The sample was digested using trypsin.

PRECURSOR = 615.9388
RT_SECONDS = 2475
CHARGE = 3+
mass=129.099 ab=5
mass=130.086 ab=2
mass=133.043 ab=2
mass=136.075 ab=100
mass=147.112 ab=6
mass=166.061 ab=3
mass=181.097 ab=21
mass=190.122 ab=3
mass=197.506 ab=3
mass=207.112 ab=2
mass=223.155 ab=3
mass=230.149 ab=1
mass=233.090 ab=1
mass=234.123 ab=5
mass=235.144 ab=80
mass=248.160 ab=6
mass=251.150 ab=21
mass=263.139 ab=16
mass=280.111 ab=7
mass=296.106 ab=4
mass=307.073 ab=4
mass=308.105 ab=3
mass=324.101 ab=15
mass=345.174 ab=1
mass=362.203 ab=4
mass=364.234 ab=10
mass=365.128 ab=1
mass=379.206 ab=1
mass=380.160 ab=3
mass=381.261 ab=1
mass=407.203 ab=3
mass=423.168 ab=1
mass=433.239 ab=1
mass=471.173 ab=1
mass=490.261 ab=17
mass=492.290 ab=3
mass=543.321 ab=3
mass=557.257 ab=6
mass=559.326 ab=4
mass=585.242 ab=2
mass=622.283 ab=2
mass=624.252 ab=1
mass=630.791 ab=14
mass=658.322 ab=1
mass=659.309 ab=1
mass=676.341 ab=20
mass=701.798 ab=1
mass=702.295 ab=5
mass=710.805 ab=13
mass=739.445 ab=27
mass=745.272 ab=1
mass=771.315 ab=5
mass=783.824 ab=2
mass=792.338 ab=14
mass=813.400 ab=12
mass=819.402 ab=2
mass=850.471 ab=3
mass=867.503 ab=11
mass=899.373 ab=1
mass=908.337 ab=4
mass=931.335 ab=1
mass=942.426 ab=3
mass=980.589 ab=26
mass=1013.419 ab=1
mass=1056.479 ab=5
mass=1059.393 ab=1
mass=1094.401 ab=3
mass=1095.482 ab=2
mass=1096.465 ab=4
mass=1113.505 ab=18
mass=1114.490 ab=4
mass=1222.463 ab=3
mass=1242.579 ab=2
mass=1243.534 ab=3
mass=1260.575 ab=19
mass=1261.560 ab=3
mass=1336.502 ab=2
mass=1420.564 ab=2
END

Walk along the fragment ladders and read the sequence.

The precursor ion at m/z 615.9388 carries charge 3+, so its neutral mass is 1844.795 Da.

y-ion series, C-terminus onward, starting at 19.018 (water plus a proton):
y1 147.112: +128.094 = K
y2 248.160: +101.048 = T
y3 362.203: +114.043 = N
y4 433.239: +71.036 = A
y5 490.261: +57.022 = G
y6 676.341: +186.080 = W
y7 813.400: +137.059 = H
y9 1056.479: +243.079 = a gap that may be D + Q, or E + N (this step gives no order)
y10 1113.505: +57.026 = G
y11 1260.575: +147.070 = F
The gap from the last y ion to the whole peptide (MH+) is 585.23, which corresponds to a gap that this step does not resolve

What the steps support is [585.23 Da]FG[243.079 Da]HWGANTK; they leave the rest open.

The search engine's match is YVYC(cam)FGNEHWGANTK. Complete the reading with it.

YVYC(cam) accounts for the 585.23 gap (calc. 585.226).
NE accounts for the 243.079 gap (calc. 243.086).
The whole peptide comes to 1844.794 Da, against 1844.795 measured.

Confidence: confident, 99%
Assignments: y1-NH3 at 130.086, Imm-C(cam) at 133.043, Imm-Y at 136.075, y1 at 147.112, y2-H2O at 230.149, a2 at 235.144, y2 at 248.160, b2 at 263.139, int. C(cam)F-CO at 280.111, int. YC(cam)-CO at 296.106, int. C(cam)F at 308.105, int. YC(cam) at 324.101, y3-NH3 at 345.174, y3 at 362.203, int. C(cam)FG at 365.128, y7 2+ at 407.203, int. VYC(cam) at 423.168, y4 at 433.239, y5 at 490.261, y10 2+ at 557.257, y11-NH3 2+ at 622.283, y11 2+ at 630.791, y6-NH3 at 659.309, y6 at 676.341, y12-H2O 2+ at 701.798, y12-NH3 2+ at 702.295, y12 2+ at 710.805, y13-NH3 2+ at 783.824, y13 2+ at 792.338, y7 at 813.400, y9 at 1056.479, y10 at 1113.505, y11 at 1260.575
Apparently also in the isolation window: LHLQPVPGITR, 2+, precursor 615.87. Ions: b2 at 251.150, b3 at 364.234, b4 at 492.290, y5 at 543.321, y7 at 739.445, y8 at 867.503, y9 at 980.589